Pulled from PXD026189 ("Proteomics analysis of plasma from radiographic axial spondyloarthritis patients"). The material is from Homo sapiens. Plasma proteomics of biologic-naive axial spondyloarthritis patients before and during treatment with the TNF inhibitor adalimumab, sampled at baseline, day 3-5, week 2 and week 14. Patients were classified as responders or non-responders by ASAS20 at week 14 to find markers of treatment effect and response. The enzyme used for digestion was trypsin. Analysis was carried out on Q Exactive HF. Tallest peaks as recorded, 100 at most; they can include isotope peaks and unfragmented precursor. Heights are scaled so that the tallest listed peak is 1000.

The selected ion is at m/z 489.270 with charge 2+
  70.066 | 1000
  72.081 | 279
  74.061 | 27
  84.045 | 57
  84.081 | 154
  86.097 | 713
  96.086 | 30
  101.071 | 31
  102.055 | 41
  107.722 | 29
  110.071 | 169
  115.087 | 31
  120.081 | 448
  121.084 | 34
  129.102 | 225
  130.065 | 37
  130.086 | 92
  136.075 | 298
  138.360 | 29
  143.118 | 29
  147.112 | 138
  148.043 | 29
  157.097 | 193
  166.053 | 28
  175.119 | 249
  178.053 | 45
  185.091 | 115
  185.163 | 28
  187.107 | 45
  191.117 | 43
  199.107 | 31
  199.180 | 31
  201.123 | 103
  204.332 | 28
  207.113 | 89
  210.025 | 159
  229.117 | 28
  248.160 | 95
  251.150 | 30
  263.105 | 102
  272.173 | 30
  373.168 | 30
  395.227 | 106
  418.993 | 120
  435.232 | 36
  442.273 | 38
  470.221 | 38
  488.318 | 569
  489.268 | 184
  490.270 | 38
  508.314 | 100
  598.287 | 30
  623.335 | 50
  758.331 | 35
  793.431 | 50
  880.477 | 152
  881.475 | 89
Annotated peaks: y1 at 147.112; y2 at 248.160; y3 at 395.227; y4 at 508.314; y5 at 623.335; y7 at 793.431; y8 at 880.477; b2 at 185.091; b5 at 470.221; y1-H2O at 129.102; y1-NH3 at 130.086; a2 at 157.097; parent^2 at 489.268; int. ID-CO at 201.123; int. ID at 229.117; int. SGID at 373.168; P immonium at 70.066; T immonium at 74.061; K-NH3 immonium at 84.081; L/I immonium at 86.097; F immonium at 120.081; F immonium M+1 at 121.084; y8 M+1 at 881.475
Proposed sequence: PSGIDIFTK, probability 0.99
PTMs: none | Formula: C45H72N10O14 | Theoretical neutral mass: 976.5229 Da | Intensity explained: 59% | Bonds covered: 7 of 8 | From protein: Ceruloplasmin (CP, P00450) | Observed mass: 976.525 Da | Specificity: one end was not made by the enzyme | Residues whose order the peaks leave open: G3-I4